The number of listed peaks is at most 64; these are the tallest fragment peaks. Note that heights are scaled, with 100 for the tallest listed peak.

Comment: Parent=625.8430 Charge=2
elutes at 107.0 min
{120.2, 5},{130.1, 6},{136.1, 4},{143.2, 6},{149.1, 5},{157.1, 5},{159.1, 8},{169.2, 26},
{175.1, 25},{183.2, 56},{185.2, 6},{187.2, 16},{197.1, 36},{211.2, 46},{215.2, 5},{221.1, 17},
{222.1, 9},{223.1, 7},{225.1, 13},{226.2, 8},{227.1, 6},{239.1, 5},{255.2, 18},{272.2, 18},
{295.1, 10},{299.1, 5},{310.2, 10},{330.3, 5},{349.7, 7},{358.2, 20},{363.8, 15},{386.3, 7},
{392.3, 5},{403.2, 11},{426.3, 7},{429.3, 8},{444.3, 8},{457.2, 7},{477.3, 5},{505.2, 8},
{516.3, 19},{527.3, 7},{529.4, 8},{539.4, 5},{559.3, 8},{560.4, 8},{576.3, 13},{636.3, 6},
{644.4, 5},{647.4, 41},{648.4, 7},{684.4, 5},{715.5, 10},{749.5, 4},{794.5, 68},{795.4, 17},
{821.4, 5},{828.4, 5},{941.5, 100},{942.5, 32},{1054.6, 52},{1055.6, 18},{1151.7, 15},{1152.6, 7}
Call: VPLFFMLMPR - 0.99
Mods: none | Taxon: Mycolicibacterium smegmatis | Order taken from the database: none
Peak identities:
  941.5 y7
  794.5 y6
  1054.6 y8
  647.4 y5
  197.1 b2
  942.5 y7 M+1
  169.2 a2
  175.1 y1
  516.3 y4
  1055.6 y8 M+1
  255.2 y2-NH3
  272.2 y2
  795.4 y6 M+1
  1151.7 y9
  576.3 y9++ or a5
  403.2 y3
  310.2 b3
  429.3 a4
  1152.6 y9 M+1
  648.4 y5 M+1
  386.3 y3-NH3
  457.2 b4
  157.1 y1-H2O
  120.2 F immonium

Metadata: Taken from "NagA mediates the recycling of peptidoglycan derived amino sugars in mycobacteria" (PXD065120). The specimen is from Mycolicibacterium smegmatis. Sample conditions: material: whole cells; medium: Middlebrook 7H9; time: mid-exponential phase (OD600 0.8); genotype: wild type. Proteolytic enzyme: trypsin. The data come from Orbitrap Fusion. Expect fragment mass errors of up to 0.5 m/z.